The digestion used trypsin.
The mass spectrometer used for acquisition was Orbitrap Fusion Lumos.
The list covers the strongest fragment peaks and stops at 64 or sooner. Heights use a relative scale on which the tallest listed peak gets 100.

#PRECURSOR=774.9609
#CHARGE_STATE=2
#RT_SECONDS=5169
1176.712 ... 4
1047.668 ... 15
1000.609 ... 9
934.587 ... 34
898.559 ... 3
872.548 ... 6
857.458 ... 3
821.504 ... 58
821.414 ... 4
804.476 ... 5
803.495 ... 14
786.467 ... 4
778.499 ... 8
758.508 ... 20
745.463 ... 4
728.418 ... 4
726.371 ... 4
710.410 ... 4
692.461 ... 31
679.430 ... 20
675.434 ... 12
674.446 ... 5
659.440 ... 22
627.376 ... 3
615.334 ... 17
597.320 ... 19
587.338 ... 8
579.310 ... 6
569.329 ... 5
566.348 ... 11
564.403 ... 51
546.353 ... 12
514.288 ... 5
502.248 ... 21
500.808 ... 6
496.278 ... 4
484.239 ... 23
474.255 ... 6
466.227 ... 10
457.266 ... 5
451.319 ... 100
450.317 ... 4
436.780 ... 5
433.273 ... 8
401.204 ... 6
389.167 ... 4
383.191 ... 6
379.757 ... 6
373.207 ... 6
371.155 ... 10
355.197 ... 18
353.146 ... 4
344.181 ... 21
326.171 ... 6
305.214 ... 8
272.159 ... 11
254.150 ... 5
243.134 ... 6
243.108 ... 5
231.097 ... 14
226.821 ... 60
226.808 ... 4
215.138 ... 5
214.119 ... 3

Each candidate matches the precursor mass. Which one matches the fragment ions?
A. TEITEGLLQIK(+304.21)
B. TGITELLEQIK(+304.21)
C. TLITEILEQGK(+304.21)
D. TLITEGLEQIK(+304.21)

Option B, TGITELLEQIK(+304.21).

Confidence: almost certain
Ion assignments: y1 +K(+304.21) at 451.319 | y2 +I at 564.403 | y3 +Q at 692.461 | y4 +E at 821.504 | y5 +L at 934.587 | y6 +L at 1047.668 | y7 +E at 1176.712 | b3 +TGI at 272.159 | b4 +T at 373.207 | b5 +E at 502.248 | b6 +L at 615.334 | b7 +L at 728.418 | b8 +E at 857.458 | y3-H2O at 674.446 | y3-NH3 at 675.434 | y4-H2O at 803.495 | y4-NH3 at 804.476 | b3-H2O at 254.150 | b4-H2O at 355.197 | b5-H2O at 484.239 | b6-H2O at 597.320 | b7-H2O at 710.410 | a5 at 474.255 | a6 at 587.338 | internal IT at 215.138 | internal TE at 231.097 | internal EL at 243.134 | internal ITE-H2O at 326.171 | internal ITE at 344.181 | internal GITE at 401.204 | internal ITEL at 457.266 | tag ion at 305.214